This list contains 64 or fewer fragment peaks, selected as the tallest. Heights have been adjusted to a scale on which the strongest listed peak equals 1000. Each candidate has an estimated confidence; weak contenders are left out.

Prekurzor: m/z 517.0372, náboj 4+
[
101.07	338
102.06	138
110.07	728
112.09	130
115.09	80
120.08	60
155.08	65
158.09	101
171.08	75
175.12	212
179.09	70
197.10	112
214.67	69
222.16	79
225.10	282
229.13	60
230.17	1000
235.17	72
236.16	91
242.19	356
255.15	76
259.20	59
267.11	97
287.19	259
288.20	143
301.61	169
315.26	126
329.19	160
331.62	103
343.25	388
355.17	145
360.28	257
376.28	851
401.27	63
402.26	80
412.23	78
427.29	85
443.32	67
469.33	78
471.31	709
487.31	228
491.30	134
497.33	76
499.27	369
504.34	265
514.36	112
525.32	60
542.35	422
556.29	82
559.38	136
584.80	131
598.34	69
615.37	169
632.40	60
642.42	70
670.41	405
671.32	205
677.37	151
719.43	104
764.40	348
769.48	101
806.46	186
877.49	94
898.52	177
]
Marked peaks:
y1+ +K(+229.16): 376.28
y2+ +Q: 504.34
y3+ +Q: 632.40
y4+ +S: 719.43
y5+ +S: 806.46
b1+ +(+229.16)-L: 343.25
b2+ +Q: 471.31
b3+ +A: 542.35
b4+ +Q: 670.41
b5+ +V: 769.48
b6+ +E: 898.52
y2-NH3+: 487.31
y3-NH3+: 615.37
b3-NH3+: 525.32
a1+: 315.26
a2+: 443.32
a3+: 514.36
a4+: 642.42
internal-HS-CO: 197.10
internal-HS: 225.10
internal-EH: 267.11
immonium Q: 101.07
immonium E: 102.06
immonium H: 110.07
cleaved tag: 230.17
Proposed sequence: (+229.16)-LQAQVEHSHSSQQK(+229.16)
Confidence: 99%
PTMs: a TMT 6/10/11-plex tag on the N-terminus and a TMT 6/10/11-plex tag on K14; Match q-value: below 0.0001; Organism: Mus musculus; Measured neutral mass: 2064.120 Da; Residues the ladder does not order: H7-H9

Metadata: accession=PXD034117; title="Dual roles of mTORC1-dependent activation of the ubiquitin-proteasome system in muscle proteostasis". The sample analysed here came from Mus musculus. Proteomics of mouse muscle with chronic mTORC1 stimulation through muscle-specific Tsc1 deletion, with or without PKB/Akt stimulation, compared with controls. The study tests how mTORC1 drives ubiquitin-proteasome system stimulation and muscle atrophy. The protein sample was treated with trypsin for digestion. Which instrument? Q Exactive HF.